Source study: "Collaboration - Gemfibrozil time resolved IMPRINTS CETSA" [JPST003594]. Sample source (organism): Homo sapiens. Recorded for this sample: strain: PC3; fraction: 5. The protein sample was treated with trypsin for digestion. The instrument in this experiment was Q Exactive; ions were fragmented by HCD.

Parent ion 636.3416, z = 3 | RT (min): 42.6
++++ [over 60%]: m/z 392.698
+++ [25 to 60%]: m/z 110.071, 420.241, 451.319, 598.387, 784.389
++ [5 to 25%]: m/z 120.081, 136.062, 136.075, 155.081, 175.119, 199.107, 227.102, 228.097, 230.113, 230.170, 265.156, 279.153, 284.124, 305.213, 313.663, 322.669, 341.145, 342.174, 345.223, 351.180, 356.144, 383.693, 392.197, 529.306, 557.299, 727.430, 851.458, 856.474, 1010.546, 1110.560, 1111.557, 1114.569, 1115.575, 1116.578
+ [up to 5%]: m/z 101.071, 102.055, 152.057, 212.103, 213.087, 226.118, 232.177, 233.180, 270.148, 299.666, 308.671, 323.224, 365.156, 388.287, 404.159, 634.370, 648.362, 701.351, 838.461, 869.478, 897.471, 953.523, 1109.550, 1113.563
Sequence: (tmtpro)-DHSGT(-h2o)LGPEEFK(tmtpro)
Estimated probability: 80%
Close rivals: (tmtpro)-DHS(-h2o)GTLGPEEFK(tmtpro) - 5%
The site of the modification is ambiguous.
Source protein: Alpha-actinin-1 (ACTN1, P12814)
Location: 761-772
Protein's organism: Homo sapiens
Peak annotations (best match):
102.055 immonium E
110.071 immonium H
120.081 immonium F
155.081 internal GP
199.107 internal PE-28
227.102 internal PE
228.097 internal SGT(-h2o)
270.148 b2-18^2+
279.153 b2^2+
284.124 internal GPE
305.213 cleaved tag
313.663 b3-18^2+
322.669 b3^2+
342.174 b4-18^2+
351.180 b4^2+
356.144 internal PEE
365.156 internal HSGT(-h2o)
383.693 b5-18^2+
392.698 b5^2+
420.241 b1
451.319 y1
529.306 a2
557.299 b2
598.387 y2
701.351 b4
727.430 y3
784.389 b5
838.461 y4-18
856.474 y4
869.478 a6
897.471 b6
953.523 y5
1010.546 y6